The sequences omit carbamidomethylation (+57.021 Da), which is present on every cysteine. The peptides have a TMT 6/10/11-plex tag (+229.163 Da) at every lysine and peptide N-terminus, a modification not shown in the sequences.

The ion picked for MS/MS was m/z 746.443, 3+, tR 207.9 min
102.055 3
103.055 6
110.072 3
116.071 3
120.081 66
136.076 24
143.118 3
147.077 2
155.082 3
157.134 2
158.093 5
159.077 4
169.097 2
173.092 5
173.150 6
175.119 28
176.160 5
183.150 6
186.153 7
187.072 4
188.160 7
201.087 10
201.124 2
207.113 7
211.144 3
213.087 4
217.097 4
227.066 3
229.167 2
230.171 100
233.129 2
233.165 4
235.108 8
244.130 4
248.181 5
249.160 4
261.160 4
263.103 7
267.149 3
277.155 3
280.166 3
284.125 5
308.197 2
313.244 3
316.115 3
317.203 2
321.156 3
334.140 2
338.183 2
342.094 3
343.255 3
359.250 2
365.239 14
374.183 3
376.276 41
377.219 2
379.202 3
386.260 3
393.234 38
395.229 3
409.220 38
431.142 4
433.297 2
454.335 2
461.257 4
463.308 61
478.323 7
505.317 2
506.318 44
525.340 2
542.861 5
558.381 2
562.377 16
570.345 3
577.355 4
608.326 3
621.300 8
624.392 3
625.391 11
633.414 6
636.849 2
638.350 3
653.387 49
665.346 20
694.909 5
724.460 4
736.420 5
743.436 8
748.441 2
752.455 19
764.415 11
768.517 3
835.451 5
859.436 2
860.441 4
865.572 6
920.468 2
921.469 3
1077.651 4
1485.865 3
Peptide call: YLFVPPLSIKPDAYR [confident, 99%]
Modified residues: only the fixed ones; Formula: C103[13C]8H171N21[15N]2O25; Matched intensity: 60%; Bonds covered: 9 of 14; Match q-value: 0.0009; Neutral mass: 2236.307 Da
Peak identities: y1 +R at 175.119 | y2 +Y at 338.183 | y3 +A at 409.220 | y5 +PD at 621.300 | y10++ at 694.909 | y11 +P at 1485.865 | y11++ at 743.436 | b1 +Y at 393.234 | b2 +L at 506.318 | b3 +F at 653.387 | b4 +V at 752.455 | y1-NH3 at 158.093 | y2-NH3 at 321.156 | a1 at 365.239 | a2 at 478.323 | a3 at 625.391 | a4 at 724.460 | int DA-CO at 159.077 | int PL-CO at 183.150 | int DA at 187.072 | int LS at 201.124 | int AY-CO at 207.113 | int PL at 211.144 | int PD at 213.087 | int LF-CO at 233.165 | int AY at 235.108 | int LF at 261.160 | int PDA at 284.125 | int PPL at 308.197 | int PPLS at 395.229 | int SIK at 558.381 | int KPD at 570.345 | int PLSIK at 768.517 | int PPLSIK at 865.572 | F immonium at 120.081 | Y immonium at 136.076 | tag ion at 230.171

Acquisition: Species sampled: Emiliania huxleyi. Quantitative TMT proteomics of whole-cell Emiliania huxleyi proteome over a 24 hour light/dark cycle, and comparing calcifying C-cells with non-calcifying N-cells. The design samples time points across the diel cycle. For digestion, trypsin was used. Acquisition details: instrument Q Exactive HF, fragmentation HCD.